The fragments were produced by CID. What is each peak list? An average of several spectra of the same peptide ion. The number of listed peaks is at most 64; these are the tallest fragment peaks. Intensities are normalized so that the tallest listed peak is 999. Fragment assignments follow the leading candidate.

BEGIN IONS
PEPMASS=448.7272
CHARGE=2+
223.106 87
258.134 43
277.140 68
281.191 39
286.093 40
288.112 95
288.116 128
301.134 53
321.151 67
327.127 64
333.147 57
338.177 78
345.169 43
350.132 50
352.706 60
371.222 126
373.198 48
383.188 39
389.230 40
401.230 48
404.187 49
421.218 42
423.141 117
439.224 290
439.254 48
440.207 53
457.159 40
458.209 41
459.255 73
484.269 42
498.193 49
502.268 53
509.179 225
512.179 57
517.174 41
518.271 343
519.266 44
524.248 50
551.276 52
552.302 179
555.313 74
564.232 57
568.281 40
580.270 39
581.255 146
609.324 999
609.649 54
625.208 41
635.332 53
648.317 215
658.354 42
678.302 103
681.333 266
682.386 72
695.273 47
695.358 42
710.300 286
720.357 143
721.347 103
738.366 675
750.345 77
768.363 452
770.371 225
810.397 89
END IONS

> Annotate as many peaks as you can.
338.177,y2 +YR
439.224,y3 +T
552.302,y4 +I
609.324,y5 +G
738.366,y6 +E
288.116,b3 +SAE
458.209,b5 +GI
321.151,y2-NH3
421.218,y3-H2O
720.357,y6-H2O
721.347,y6-NH3
327.127,b4-H2O
440.207,p-NH3^2

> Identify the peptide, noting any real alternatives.
SAEGITYR, probability 99%

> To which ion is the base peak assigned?
That's y5 at m/z 609.324, in other words the last 5 residues (GITYR), charge 1+.

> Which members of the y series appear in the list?
y2, y3, y4, y5 and y6.